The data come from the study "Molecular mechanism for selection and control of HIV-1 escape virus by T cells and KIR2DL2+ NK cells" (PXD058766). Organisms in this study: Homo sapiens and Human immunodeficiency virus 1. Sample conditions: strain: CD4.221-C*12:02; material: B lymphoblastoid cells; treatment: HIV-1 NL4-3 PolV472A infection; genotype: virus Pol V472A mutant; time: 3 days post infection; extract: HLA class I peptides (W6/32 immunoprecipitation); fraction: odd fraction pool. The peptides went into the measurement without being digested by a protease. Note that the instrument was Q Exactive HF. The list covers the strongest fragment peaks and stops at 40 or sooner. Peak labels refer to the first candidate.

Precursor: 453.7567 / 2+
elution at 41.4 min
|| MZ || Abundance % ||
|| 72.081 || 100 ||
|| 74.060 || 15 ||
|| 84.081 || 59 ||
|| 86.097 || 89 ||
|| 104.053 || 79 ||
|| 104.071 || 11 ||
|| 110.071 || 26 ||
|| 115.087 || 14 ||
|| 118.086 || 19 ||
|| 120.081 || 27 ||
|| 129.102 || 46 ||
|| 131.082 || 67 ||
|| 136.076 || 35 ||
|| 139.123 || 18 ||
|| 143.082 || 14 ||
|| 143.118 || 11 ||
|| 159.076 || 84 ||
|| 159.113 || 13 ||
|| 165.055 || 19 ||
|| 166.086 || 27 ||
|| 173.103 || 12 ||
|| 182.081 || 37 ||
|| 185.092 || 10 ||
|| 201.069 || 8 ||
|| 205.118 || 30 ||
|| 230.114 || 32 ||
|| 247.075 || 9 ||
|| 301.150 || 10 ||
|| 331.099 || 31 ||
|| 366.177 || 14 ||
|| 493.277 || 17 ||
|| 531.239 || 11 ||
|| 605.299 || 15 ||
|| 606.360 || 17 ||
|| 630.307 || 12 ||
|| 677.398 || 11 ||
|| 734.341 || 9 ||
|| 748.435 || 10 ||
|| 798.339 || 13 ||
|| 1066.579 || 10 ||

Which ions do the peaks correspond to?
166.086	y1 +F
493.277	y4 +KAQ
606.360	y5 +I
677.398	y6 +A
748.435	y7 +A
159.076	b2 +SA
230.114	b3 +A
301.150	b4 +A
131.082	a2
84.081	imm. K-NH3
86.097	imm. L/I
120.081	imm. F

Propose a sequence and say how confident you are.
- SAAAIKAQF	very strong, 99%